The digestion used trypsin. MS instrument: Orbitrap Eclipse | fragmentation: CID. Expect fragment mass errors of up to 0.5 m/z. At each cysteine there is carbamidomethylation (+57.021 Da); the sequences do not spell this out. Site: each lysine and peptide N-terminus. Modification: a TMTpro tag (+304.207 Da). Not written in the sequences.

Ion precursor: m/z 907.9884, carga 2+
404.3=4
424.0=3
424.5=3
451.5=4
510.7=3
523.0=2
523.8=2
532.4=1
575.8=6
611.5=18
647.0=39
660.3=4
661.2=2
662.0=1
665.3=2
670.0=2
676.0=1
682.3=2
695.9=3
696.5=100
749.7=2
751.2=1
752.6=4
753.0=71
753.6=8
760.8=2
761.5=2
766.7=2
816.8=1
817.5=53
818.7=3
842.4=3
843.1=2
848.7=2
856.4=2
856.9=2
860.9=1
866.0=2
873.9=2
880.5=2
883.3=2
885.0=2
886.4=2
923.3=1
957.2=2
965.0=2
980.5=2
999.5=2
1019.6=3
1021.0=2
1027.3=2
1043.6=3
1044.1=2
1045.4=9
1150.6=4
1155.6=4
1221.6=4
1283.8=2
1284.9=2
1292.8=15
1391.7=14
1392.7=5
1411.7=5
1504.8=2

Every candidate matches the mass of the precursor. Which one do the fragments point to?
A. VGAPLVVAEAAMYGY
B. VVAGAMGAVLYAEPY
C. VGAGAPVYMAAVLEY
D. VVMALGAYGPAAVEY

Select C (VGAGAPVYMAAVLEY). How many b and y ions does each candidate match? 4 for A, 2 for B, 16 for C and 4 for D.

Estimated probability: 0.99
Peak labels:
665.3  y6
1155.6  y10
1411.7  y14
404.3  b1
660.3  b5
856.4  b7
1019.6  b8
1150.6  b9
1221.6  b10
1292.8  b11
1391.7  b12
661.2  b5 13C
1392.7  b12 13C